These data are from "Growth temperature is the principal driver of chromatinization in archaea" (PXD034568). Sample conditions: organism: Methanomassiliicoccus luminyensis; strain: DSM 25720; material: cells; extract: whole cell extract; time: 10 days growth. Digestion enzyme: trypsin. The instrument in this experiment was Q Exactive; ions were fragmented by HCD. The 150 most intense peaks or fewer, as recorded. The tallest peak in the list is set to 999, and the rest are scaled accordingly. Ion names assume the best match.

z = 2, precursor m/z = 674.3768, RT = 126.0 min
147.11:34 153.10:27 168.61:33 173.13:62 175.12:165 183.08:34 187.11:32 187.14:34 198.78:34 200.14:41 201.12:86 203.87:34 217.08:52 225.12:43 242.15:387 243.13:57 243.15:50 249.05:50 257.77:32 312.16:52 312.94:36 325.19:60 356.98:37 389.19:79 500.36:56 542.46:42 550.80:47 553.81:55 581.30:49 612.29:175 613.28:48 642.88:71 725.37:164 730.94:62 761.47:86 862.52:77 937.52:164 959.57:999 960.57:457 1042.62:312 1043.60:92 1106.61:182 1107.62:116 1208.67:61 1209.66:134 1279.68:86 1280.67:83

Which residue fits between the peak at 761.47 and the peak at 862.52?
For a gap of 101.05, the match is threonine (T), with residue mass 101.05.

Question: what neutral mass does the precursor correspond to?
Computed: 1346.739 Da. Method: (m/z − 1.00728) × 2.

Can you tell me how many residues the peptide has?
Length: 11 residues.

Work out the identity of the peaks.
959.57  y8
960.57  y8 isotope
242.15  b2
1106.61  y9
175.12  y1
761.47  y6
389.19  b3
862.52  y7
325.19  b3-CH4SO
500.36  y4
553.81  y9++
243.15  b2 isotope
225.12  b2-NH3

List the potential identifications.
LQM[Oxidation]PTNFLVIR
Posterior probability: 99%

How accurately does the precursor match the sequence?
m/z (calc) = 674.3763; error = +0.7 ppm.

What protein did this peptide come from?
Methyl-viologen-reducing hydrogenase delta subunit (MMINT_04820, U5Q570, Methanomassiliicoccus intestinalis), residues 34 to 44.